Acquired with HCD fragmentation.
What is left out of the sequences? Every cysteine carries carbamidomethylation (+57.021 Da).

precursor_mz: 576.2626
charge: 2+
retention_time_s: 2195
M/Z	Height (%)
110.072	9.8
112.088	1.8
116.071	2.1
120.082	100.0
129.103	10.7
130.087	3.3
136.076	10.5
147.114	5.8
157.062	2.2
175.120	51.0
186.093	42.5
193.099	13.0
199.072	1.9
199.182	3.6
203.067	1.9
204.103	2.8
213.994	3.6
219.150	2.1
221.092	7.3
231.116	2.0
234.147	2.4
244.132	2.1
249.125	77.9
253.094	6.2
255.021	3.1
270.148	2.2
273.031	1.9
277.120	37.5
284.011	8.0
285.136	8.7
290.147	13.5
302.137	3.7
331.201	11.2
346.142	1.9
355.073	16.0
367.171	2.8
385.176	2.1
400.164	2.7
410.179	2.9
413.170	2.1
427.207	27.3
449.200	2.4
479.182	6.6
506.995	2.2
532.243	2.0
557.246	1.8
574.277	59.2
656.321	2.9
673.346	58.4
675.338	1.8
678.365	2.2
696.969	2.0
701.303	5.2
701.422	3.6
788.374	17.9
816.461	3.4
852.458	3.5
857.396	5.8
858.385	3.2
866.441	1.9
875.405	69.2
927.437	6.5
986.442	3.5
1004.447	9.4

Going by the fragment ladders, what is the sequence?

Precursor record: m/z 576.2626 | charge 2+ | neutral mass 1150.511 Da.

The y series is read from the C-terminus and starts from water plus a proton (19.018):
y1 175.120: +156.102 = R
y2 290.147: +115.027 = maybe D
y3 427.207: +137.060 = H
y4 574.277: +147.070 = F
y5 673.346: +99.069 = V
y6 788.374: +115.028 = D
y7 875.405: +87.031 = S
y8 1004.447: +129.042 = E
Remaining mass between the last y ion and MH+: 147.07 = F

We read the b series from the N-terminus, starting from a proton (1.007):
b2 277.120: +276.113 = tentatively E + F, order unknown
b4 479.182: +202.062 = tentatively A + M, or D + S, order unknown

Partial sequence: FESDVFH<gap 115.027>R.

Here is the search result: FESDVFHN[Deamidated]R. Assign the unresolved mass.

- N[Deamidated]: calculated 115.027, observed 115.027
The peptide's calculated mass is 1150.504 Da.

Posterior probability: 99%
Annotated peaks: imm(H) (110.072) | imm(R-NH3) (112.088) | imm(F) (120.082) | y1 (175.120) | SD internal (203.067) | a2 (249.125) | HN[Deamidated] internal (253.094) | b2 (277.120) | FH internal (285.136) | y2 (290.147) | SDV internal (302.137) | b3-H2O (346.142) | FHN[Deamidated] internal (400.164) | y3-NH3 (410.179) | y3 (427.207) | b4 (479.182) | y4-NH3 (557.246) | y4 (574.277) | y5-NH3 (656.321) | y5 (673.346) | y6 (788.374) | y7-H2O (857.396) | y7-NH3 (858.385) | y7 (875.405) | y8-H2O (986.442) | y8 (1004.447)